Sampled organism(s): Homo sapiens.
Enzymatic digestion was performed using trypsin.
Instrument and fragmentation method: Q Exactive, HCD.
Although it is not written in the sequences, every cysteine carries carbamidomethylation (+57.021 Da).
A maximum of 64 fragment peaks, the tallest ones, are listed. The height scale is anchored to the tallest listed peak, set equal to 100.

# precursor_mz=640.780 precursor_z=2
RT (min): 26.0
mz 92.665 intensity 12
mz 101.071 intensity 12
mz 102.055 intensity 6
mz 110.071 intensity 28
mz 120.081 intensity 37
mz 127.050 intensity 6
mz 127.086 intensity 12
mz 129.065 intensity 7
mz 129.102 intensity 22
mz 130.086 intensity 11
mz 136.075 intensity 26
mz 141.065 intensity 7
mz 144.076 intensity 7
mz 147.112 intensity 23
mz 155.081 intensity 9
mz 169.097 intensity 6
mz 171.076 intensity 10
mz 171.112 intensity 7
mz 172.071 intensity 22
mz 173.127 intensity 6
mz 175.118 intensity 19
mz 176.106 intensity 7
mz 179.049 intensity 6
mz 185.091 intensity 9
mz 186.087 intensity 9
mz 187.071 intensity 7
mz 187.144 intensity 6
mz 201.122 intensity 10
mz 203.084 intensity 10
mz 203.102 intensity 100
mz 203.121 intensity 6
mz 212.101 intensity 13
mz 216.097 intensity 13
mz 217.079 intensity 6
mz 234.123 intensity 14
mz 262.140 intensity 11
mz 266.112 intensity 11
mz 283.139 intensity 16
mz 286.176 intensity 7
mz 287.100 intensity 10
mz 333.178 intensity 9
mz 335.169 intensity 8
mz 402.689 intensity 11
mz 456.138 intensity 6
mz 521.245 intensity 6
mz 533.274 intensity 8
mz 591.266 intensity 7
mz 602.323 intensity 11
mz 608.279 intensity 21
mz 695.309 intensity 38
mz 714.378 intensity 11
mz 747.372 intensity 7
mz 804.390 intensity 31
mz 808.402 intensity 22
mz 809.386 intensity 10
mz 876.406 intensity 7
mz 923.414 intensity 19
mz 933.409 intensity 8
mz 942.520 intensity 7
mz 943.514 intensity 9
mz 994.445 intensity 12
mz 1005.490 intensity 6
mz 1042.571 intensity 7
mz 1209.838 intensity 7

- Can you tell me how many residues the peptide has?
  13 residues in total.

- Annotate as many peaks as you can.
  * 175.118 = y1 +R
* 608.279 = y6
* 695.309 = y7 +S
* 808.402 = y8 +L
* 923.414 = y9 +D
* 994.445 = y10 +A
* 172.071 = b2 +NG
* 287.100 = b3 +D
* 591.266 = y6-NH3
* 456.138 = b5-NH3
* 144.076 = a2

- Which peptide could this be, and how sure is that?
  {"NGDADLSGMTGSR": "firm, 99%"}

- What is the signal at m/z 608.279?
  The peak at m/z 608.279 is the ion y6, which here means the last 6 residues (GMTGSR), charge 1+.